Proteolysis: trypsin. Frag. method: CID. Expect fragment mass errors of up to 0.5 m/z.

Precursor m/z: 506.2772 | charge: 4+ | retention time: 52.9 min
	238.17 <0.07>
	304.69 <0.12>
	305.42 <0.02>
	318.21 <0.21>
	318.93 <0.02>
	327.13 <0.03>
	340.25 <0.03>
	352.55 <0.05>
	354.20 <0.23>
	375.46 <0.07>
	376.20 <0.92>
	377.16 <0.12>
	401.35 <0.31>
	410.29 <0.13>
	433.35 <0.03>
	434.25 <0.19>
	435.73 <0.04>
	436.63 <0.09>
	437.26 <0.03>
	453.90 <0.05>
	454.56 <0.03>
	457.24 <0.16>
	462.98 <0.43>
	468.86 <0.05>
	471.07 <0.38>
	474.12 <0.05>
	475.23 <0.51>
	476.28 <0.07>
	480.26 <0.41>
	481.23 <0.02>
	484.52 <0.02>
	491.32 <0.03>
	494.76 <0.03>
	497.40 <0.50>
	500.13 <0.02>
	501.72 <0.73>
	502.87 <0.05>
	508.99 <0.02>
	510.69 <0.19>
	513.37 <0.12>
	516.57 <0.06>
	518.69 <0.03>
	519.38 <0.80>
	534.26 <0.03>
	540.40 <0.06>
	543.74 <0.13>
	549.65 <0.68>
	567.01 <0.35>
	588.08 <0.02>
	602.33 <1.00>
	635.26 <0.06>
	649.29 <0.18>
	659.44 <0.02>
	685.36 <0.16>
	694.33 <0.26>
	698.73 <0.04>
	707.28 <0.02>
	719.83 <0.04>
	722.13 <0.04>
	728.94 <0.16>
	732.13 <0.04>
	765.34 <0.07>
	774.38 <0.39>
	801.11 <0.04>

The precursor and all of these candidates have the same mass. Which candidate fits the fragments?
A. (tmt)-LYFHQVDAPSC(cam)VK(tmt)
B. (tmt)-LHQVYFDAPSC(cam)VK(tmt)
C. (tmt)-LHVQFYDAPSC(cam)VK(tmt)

(tmt)-LHQVYFDAPSC(cam)VK(tmt) (B). Matches among the b and y ions: 15 for A, 18 for B and 16 for C.

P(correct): 0.99
Ion assignments: b3 2+ = 304.69, y3 2+ = 318.21, b4 2+ = 354.20, y1 = 376.20, y1 M+1 = 377.16, y5 2+ = 410.29, y2-H2O = 457.24, y2 = 475.23, y2 M+1 = 476.28, b2 = 480.26, b2 M+1 = 481.23, precursor-H2O 4+ = 501.72, b7 2+ = 567.01, b8 2+ = 602.33, y3 = 635.26, y9-H2O 2+ = 649.29, b10-H2O 2+ = 685.36, b10 2+ = 694.33, b4 = 707.28, b11 2+ = 774.38